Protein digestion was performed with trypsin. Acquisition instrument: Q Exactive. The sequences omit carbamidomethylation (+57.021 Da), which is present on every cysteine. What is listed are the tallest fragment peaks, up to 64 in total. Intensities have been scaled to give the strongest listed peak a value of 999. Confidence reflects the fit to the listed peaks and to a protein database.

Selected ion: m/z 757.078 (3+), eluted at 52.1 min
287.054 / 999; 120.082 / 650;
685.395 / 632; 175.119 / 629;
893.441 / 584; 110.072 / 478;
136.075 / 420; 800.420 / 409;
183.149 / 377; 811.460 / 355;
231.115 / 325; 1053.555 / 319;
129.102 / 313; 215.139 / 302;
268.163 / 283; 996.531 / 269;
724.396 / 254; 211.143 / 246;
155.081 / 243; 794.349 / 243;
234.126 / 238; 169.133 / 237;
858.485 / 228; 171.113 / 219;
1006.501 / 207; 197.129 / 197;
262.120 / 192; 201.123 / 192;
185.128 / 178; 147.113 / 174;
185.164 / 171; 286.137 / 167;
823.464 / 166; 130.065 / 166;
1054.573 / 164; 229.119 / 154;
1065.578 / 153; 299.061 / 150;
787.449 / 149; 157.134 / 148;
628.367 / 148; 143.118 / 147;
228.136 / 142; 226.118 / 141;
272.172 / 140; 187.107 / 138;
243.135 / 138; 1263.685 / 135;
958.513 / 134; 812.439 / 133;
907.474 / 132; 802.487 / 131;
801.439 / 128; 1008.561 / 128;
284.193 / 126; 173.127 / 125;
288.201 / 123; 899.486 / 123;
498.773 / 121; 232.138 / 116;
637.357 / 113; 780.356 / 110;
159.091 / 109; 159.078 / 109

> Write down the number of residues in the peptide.
Peptide length = 22 residues.

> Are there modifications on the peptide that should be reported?
No, nothing to report.

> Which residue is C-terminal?
Residue: arginine (R).

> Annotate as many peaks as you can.
- 175.119: y1
- 232.138: y2
- 628.367: y6
- 685.395: y7
- 800.420: y8
- 899.486: y9
- 996.531: y10
- 498.773: y10++
- 1053.555: y11
- 1263.685: y13
- 171.113: b2
- 794.349: b7
- 893.441: b8
- 1006.501: b9
- 858.485: y17-H2O++
- 812.439: b16-H2O++
- 143.118: a2
- 268.163: int(PLG)
- 110.072: immonium H

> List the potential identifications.
IGHEVEEVIPLGPVDGPVTVGR
Estimated confidence: secure, 99%

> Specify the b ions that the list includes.
b2, b7, b8 and b9.

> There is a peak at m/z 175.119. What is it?
You are looking at y1 at m/z 175.119, which corresponds to the last residue (R), charge 1+.

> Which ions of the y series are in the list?
y1, y2, y6, y7, y8, y9, y10, y11 and y13.